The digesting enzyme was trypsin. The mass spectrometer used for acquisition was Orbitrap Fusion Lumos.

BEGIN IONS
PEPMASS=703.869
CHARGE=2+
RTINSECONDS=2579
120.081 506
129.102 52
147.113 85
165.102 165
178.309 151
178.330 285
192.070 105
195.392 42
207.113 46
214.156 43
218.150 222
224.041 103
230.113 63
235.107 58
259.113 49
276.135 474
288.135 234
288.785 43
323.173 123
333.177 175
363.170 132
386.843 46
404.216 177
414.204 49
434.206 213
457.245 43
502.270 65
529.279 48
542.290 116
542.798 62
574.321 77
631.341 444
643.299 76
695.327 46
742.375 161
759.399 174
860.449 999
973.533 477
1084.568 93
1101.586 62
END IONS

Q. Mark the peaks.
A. immonium F at 120.081; y1-H2O at 129.102; y1 at 147.113; internal SF-CO at 207.113; y2 at 218.150; internal TQ at 230.113; internal SF at 235.107; internal FQ at 276.135; b3-H2O at 288.135; y3 at 333.177; internal SFQ at 363.170; y4 at 404.216; b4 at 434.206; b5-H2O at 529.279; y11-H2O++ at 542.290; y6 at 574.321; y7 at 631.341; y8-NH3 at 742.375; y8 at 759.399; y9 at 860.449; y10 at 973.533; y11-NH3 at 1084.568; y11 at 1101.586

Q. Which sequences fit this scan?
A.
* ASFQITQGGIADAK (99%)